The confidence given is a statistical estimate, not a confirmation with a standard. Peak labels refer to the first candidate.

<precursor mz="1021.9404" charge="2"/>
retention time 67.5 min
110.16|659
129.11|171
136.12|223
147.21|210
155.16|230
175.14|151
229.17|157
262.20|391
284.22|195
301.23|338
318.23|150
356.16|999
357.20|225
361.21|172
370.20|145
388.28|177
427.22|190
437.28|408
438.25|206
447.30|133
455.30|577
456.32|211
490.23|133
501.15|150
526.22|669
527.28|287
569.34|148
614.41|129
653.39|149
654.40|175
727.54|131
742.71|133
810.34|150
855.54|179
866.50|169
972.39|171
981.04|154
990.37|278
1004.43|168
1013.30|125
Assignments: 147.21 = y1, 262.20 = y2, 361.21 = y3, 490.23 = y4, 653.39 = y5, 855.54 = y7, 356.16 = b2, 455.30 = b3, 526.22 = b4, 972.39 = b7, 129.11 = y1-18, 437.28 = b3-18, 427.22 = a3, 1013.30 = parent-18^2, 136.12 = imm Y, 357.20 = b2 13C, 456.32 = b3 13C, 527.28 = b4 13C
Best hit: HW[Dioxidation]VAPWYSESDYEVDK
Probability: 0.90
Could also be: none
PTMs: dioxidation on W2
Precursor error: -1.5 ppm
Share of listed intensity explained: 56%
Bond coverage: 10 of 15
From protein: Putative major capsid protein (SPN3US_0075, G5DEG8)
Protein's organism: Salmonella phage
Measured neutral mass: 2041.866 Da
Residues whose order the peaks leave open: H1-W2, P5-Y7, S8-E9, S10-D11

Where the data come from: Organism: Salmonella phage SPN3US. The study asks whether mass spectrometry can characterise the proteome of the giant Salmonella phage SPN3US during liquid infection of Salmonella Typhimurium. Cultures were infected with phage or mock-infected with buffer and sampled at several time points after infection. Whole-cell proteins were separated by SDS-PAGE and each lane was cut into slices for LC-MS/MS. Conditions of this sample: material: cells; medium: M9CA medium with glucose. The proteins were cleaved with trypsin. Note that the instrument was Orbitrap Fusion Lumos. Low-resolution MS/MS; allow 0.5 m/z on fragment masses.